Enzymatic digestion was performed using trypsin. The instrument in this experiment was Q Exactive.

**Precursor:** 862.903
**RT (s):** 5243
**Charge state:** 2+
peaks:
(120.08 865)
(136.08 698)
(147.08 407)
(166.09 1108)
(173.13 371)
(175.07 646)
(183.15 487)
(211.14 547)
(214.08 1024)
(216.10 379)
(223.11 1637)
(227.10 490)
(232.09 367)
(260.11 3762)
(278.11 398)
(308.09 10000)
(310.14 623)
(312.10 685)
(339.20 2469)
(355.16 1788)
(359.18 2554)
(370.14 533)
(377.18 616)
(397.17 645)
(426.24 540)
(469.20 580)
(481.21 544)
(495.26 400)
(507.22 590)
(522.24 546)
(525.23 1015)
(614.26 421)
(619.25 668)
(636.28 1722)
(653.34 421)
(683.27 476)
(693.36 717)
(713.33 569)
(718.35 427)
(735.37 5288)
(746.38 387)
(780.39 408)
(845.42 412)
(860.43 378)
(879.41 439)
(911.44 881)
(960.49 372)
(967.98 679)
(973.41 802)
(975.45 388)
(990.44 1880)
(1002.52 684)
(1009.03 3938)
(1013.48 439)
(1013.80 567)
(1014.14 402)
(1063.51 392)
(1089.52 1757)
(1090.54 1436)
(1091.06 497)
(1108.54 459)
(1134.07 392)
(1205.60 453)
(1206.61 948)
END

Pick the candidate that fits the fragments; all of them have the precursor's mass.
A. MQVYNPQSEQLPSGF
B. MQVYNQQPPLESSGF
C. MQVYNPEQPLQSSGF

Which one? C, MQVYNPEQPLQSSGF. The number of matched b and y ions is 8 for A, 9 for B and 12 for C.

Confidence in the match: very strong, 99%
Marked peaks:
ion	m/z
imm(F)	120.08
imm(Y)	136.08
internal SS-CO	147.08
y1	166.09
internal SS	175.07
internal PL-CO	183.15
internal PL	211.14
internal SSG-H2O	214.08
internal QS	216.10
y2	223.11
internal PE	227.10
internal SSG	232.09
b2	260.11
internal YN	278.11
y3	310.14
internal QPL	339.20
internal PEQ	355.16
b3	359.18
internal VYN	377.18
y4	397.17
internal PLQS	426.24
internal NPEQ	469.20
y5-H2O	507.22
b4	522.24
y5	525.23
b5-NH3	619.25
b5	636.28
internal PEQPLQ	693.36
y7	735.37
y8-H2O	845.42
b8-NH3	973.41
y9-NH3	975.45
b8	990.44
y10	1089.52